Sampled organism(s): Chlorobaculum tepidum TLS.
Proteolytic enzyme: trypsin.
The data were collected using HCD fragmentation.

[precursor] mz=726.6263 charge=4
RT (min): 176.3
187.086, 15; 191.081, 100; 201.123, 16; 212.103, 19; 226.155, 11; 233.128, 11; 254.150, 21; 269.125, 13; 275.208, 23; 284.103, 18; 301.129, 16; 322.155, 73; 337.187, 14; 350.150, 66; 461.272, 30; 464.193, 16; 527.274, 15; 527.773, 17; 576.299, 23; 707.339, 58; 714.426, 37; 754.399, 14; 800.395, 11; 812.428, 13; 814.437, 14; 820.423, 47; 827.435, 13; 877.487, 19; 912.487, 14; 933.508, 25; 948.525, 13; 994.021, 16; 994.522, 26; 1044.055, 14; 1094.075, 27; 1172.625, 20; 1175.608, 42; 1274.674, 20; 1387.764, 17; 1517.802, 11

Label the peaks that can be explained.
275.208 y2, 461.272 y4, 576.299 y5, 707.339 y6, 820.423 y7, 933.508 y8, 1175.608 y11, 1274.674 y12, 1387.764 y13, 827.435 y15++, 912.487 y17++, 994.021 y18++, 1094.075 y20++, 350.150 b2, 464.193 b3, 322.155 a2, 201.123 internal VT, 212.103 internal NP, 254.150 internal PGV, 269.125 internal NPG, 301.129 internal WN, 994.522 y18++ M+1

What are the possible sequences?
YWNPGVTVYGLHELVGNALIMDGEKK
Confidence: confident

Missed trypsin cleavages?
It contains 1, located after K25.

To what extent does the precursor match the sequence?
The computed m/z is 726.6245; the error is therefore +2.5 ppm.